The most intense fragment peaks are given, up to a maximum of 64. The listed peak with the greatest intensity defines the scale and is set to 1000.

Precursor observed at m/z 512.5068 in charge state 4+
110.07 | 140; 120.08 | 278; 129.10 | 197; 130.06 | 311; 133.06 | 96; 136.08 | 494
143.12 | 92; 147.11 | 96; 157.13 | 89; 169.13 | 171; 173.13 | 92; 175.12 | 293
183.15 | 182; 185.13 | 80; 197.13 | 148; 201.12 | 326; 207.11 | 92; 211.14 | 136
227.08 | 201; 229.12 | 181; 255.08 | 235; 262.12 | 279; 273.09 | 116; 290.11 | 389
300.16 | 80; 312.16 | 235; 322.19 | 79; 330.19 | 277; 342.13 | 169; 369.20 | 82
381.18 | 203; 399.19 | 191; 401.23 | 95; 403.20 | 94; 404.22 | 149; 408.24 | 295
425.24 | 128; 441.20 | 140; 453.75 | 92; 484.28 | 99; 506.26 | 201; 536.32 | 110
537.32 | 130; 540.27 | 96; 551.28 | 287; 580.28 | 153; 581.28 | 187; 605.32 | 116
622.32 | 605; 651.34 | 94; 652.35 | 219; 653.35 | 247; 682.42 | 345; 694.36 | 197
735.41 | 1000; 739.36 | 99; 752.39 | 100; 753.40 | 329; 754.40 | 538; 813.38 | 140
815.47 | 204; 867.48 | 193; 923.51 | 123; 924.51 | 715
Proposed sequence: DPEVVQAYNTDPLVHHGR
Est. probability: 0.99
Modified residues: none | Chemical formula: C89H135N27O29 | Explained intensity: 17% | Bond coverage: 9 of 17 | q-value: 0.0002 | Source protein: Monoacylglycerol lipase (Rv0183, O07427) | Taxon: Mycobacterium tuberculosis | Order not fixed by the main ion series: D1-E3, Q6-A7, Y8-D11, P12-L13, H16-G17
Marked peaks:
| m/z | ion |
|---|---|
| 110.07 | H immonium |
| 136.08 | Y immonium |
| 175.12 | y1 |
| 342.13 | b3 |
| 369.20 | y3 |
| 408.24 | y7++ |
| 441.20 | b4 |
| 506.26 | y4 |
| 540.27 | b5 |
| 605.32 | y5 |
| 739.36 | b7 |
| 815.47 | y7 |

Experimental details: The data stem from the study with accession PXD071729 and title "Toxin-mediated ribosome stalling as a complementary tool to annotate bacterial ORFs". This one is from Mycobacterium tuberculosis H37Rv. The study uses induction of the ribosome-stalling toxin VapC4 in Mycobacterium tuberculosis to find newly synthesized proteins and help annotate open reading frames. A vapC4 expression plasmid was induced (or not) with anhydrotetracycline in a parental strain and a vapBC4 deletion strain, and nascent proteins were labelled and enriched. Protein digestion was performed with trypsin. Spectra were acquired on Orbitrap Eclipse.